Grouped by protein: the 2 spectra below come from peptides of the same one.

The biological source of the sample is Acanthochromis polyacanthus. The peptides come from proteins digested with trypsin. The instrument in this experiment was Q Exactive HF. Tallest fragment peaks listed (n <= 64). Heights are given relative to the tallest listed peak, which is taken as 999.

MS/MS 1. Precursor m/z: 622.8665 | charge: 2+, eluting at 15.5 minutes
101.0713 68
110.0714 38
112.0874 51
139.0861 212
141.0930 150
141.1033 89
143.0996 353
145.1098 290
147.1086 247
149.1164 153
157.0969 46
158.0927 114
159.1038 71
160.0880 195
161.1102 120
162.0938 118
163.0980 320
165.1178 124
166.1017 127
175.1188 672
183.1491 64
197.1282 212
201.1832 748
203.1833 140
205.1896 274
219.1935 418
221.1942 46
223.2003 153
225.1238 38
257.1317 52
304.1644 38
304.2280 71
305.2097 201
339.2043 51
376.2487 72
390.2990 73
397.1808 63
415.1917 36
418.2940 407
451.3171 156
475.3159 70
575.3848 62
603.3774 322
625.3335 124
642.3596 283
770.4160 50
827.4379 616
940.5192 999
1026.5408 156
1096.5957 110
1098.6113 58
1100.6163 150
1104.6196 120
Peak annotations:
imm Q 101.0713
imm R-NH3 112.0874
y1-NH3 158.0927
y1 175.1188
y2 304.1644
int QPI 339.2043
a1 390.2990
y3-NH3 415.1917
b1 418.2940
b2 475.3159
a3 575.3848
b3 603.3774
y5-NH3 625.3335
y5 642.3596
y6 770.4160
y7 827.4379
Best match: [iTRAQ8plex]-LGQPIQER
Assignment confidence: almost certain

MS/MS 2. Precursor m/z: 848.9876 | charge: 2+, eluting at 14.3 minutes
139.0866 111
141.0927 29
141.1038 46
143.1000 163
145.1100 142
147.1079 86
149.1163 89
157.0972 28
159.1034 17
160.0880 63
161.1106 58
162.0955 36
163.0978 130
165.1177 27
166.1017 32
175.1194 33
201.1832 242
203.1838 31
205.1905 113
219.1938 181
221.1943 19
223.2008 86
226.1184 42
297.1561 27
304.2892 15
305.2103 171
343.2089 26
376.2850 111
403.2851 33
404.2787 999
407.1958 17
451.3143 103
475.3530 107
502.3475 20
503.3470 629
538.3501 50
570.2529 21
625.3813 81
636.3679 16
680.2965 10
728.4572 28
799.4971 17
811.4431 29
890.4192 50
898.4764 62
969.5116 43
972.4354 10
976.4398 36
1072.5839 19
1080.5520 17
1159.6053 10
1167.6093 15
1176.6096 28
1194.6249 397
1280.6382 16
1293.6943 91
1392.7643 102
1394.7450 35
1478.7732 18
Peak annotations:
int PQ 226.1184
int PQA 297.1561
intact tag 305.2103
a1 376.2850
b1 404.2787
y1 451.3143
a2 475.3530
b2 503.3470
y2 538.3501
int PQASGE 570.2529
y3 625.3813
b4 728.4572
b5 799.4971
y5 811.4431
y6 898.4764
y7 969.5116
b8 1072.5839
y8-NH3 1080.5520
b9 1159.6053
y9-H2O 1176.6096
y9 1194.6249
y10 1293.6943
Best match: [iTRAQ8plex]-VVPQASGESSK[iTRAQ8plex]
Assignment confidence: almost certain

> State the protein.
Heat shock protein 4b (A0A3Q1GC59).

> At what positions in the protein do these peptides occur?
VVPQASGESSK (467-477), LGQPIQER (685-692).

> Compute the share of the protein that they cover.
Coverage by residue: 19 of 844 (2%).